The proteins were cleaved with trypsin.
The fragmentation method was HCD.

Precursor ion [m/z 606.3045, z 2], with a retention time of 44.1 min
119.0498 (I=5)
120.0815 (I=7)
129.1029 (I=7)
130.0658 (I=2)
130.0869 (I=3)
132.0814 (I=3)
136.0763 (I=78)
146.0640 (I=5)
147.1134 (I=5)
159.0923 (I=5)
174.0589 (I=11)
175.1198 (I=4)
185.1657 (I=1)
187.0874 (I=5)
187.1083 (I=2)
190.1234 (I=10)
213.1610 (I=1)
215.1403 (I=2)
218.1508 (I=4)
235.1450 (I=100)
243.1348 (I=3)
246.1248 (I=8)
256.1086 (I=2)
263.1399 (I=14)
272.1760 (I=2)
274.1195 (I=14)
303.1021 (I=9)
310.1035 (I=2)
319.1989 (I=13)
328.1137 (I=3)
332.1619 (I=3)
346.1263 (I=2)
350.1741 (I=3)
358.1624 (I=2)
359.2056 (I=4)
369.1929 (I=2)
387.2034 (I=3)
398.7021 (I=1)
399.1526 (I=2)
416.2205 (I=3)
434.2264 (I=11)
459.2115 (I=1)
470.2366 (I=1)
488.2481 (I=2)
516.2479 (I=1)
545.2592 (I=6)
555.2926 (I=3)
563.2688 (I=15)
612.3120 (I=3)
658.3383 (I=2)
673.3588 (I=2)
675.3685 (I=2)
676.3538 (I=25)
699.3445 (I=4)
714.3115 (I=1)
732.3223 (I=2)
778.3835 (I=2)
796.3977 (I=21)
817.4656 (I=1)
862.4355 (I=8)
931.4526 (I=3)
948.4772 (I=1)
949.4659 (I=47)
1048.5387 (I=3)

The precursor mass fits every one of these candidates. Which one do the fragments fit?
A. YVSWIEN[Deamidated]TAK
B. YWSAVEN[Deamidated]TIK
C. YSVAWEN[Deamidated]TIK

Selected: A, YVSWIEN[Deamidated]TAK. In terms of matched b and y ions, the counts are 12 for A, 3 for B and 4 for C.

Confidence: 99%
Assignments: y1 (147.1134), y2 (218.1508), y3 (319.1989), y4 (434.2264), y5 (563.2688), y6 (676.3538), y7 (862.4355), y8 (949.4659), y9 (1048.5387), b2 (263.1399), b3 (350.1741), b6 (778.3835), y1-H2O (129.1029), y1-NH3 (130.0869), y4-H2O (416.2205), y5-H2O (545.2592), y6-H2O (658.3383), y8-H2O (931.4526), b3-H2O (332.1619), a2 (235.1450), int VS (187.1083), int IE-CO (215.1403), int IE (243.1348), int SW-CO (246.1248), int SW-H2O (256.1086), int SW (274.1195), int EN[Deamidated]T-H2O (328.1137), int EN[Deamidated]T (346.1263), int IEN[Deamidated] (358.1624), int SWI-H2O (369.1929), int SWI (387.2034), int IEN[Deamidated]T (459.2115), int SWIE (516.2479), immonium Y (136.0763), immonium W (159.0923)